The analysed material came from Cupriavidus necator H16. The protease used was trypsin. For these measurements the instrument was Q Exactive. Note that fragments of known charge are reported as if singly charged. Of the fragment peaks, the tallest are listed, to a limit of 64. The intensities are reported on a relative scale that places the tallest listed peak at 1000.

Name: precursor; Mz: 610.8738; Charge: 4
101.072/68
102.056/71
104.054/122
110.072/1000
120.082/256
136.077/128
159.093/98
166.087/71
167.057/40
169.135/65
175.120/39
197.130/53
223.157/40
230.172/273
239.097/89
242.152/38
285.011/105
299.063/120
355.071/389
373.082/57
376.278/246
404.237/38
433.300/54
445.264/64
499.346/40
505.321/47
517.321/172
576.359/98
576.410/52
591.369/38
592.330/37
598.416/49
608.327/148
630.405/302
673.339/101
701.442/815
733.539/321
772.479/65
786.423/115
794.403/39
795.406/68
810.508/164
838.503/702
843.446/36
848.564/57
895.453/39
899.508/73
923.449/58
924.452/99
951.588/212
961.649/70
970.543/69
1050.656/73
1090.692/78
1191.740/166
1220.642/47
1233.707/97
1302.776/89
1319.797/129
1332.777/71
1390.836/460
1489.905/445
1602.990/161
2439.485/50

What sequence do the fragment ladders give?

The precursor appears at m/z 610.8738 with charge 4+; its neutral mass is 2439.466 Da.

y ladder from the C-terminus, baseline water + proton = 19.018:
y1 376.278: +357.260 = K(+229.16)
y2 733.539: +357.261 = K(+229.16)
y3 848.564: +115.025 = D
y4 961.649: +113.085 = L/I
y5 1090.692: +129.043 = E
y6 1191.740: +101.048 = T
y7 1319.797: +128.057 = Q
y8 1390.836: +71.039 = A
y9 1489.905: +99.069 = V
y10 1602.990: +113.085 = L/I
Step from the last y ion to MH+: 837.48 = a stretch of undetermined residues

Reading from the N-terminal end, the b series starts at a proton (1.007):
b2 404.237: +403.230 = a gap consistent with S + S, after taking off the terminal +229.16
b3 517.321: +113.084 = L/I
b4 630.405: +113.084 = L/I
b5 701.442: +71.037 = A
b6 838.503: +137.061 = H
b7 951.588: +113.085 = L/I
b8 1050.656: +99.068 = V

Partial sequence: [403.230 Da]LLAHLVAQTELDK(+229.16)K(+229.16). Each L may be isoleucine.

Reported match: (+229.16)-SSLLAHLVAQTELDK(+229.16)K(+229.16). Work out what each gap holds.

(+229.16)-SS accounts for the 403.230 gap (calc. 403.227).
Total: 2439.467 Da calculated, 2439.466 Da from the precursor.

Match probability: 99%
Peak identities:
imm(Q)	101.072
imm(E)	102.056
imm(H)	110.072
whole tag	230.172
y1+	376.278
b2+	404.237
b3+	517.321
b4+	630.405
b5+	701.442
y2+	733.539
a6+	810.508
b6+	838.503
y3+	848.564
b7+	951.588
y4+	961.649
b8+	1050.656
y5+	1090.692
y6+	1191.740
y7-NH3+	1302.776
y7+	1319.797
y8+	1390.836
y9+	1489.905
y10+	1602.990